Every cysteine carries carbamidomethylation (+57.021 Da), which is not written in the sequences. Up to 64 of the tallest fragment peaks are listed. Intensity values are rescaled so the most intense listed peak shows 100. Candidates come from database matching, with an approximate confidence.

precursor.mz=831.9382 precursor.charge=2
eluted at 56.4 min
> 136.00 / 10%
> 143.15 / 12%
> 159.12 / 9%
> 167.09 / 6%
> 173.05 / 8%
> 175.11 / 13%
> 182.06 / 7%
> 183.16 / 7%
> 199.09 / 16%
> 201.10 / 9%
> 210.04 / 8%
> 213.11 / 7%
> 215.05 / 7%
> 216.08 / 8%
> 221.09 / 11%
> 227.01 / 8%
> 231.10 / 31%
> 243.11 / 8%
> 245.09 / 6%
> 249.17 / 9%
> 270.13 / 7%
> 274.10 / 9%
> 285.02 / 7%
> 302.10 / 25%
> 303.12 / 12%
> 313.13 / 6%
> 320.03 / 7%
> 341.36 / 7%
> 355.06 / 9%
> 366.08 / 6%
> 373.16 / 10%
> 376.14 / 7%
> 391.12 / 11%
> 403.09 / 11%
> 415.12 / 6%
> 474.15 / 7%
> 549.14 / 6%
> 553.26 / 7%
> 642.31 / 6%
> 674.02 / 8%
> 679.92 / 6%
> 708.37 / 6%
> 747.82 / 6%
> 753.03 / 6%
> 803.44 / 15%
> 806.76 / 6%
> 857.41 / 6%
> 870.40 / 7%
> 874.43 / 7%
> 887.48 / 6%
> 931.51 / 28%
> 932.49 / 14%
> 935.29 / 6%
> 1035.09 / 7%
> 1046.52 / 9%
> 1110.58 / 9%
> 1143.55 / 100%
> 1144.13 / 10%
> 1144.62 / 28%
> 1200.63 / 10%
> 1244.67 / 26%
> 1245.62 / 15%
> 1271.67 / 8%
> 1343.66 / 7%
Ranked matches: {"FTAVTPDGATVEVTVR": "almost certain, 98%"}
PTMs: none; Formula: C73H119N19O25; Monoisotopic mass: 1661.8625 Da; Error: -0.4 ppm; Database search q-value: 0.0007; Precursor neutral mass: 1661.862 Da
Interpreted peaks:
y1	175.11
a2	221.09
b2-H2O	231.10
b2	249.17
y2	274.10
b3-H2O	302.10
b3	320.03
a4	391.12
y4	474.15
y7	803.44
y8-NH3	857.41
y8	874.43
y9	931.51
y9 M+1	932.49
y10	1046.52
y11	1143.55
y12	1244.67
y12 M+1	1245.62
y13	1343.66

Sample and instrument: Cleavage enzyme: trypsin. MS2 fragmentation method: HCD. Fragments were measured at unit resolution, so match them within 0.5 m/z.